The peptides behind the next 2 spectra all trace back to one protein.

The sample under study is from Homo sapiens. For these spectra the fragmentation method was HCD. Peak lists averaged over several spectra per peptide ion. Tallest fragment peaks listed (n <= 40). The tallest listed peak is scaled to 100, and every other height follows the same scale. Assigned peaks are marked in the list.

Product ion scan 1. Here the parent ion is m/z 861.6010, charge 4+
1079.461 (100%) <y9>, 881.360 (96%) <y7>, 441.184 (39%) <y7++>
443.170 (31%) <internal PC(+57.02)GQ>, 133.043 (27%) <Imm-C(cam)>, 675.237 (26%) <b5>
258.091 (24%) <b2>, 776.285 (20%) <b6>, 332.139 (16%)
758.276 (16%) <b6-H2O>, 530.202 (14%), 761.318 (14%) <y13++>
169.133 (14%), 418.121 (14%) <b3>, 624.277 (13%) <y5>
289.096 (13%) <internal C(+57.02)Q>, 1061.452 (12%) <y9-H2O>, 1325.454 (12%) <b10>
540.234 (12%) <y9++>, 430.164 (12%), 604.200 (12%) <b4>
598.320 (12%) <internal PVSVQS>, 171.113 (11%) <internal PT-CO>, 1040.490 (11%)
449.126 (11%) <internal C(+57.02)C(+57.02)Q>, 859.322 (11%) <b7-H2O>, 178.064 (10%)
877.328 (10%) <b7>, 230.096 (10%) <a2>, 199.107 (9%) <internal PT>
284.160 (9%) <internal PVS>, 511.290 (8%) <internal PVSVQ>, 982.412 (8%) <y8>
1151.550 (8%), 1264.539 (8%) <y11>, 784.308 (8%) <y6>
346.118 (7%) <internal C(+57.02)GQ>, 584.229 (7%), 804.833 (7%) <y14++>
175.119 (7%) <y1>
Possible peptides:
  PC(+57.02)C(+57.02)WATTC(+57.02)C(+57.02)QPVSVQSPC(+57.02)GQPTPC(+57.02)STTC(+57.02)R: very strong

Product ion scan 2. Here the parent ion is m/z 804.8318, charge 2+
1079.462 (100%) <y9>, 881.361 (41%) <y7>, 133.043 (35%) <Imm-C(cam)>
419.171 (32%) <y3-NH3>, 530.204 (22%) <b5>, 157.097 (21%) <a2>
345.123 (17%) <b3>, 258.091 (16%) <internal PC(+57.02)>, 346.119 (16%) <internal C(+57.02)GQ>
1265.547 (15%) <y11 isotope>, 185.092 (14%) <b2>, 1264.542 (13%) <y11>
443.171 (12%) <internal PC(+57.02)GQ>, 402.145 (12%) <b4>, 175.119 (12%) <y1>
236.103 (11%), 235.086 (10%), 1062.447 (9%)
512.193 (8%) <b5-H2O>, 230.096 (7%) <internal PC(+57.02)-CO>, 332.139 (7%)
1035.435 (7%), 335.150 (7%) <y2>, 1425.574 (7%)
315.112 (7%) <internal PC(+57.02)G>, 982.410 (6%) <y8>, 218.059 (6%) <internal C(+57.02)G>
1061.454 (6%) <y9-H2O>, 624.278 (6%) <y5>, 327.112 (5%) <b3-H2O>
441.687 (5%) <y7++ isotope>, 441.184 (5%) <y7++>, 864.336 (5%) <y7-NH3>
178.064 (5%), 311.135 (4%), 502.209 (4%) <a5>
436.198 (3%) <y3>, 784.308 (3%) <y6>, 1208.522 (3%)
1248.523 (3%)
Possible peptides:
  SPC(+57.02)GQPTPC(+57.02)STTC(+57.02)R: very strong

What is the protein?
Keratin-associated protein 2-2 (KRTAP2-2, Q9BYT5).

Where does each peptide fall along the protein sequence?
PCCWATTCCQPVSVQSPCGQPTPCSTTCR (91-119), SPCGQPTPCSTTCR (106-119).

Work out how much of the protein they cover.
The coverage comes to 29 of 123 residues, or 24%.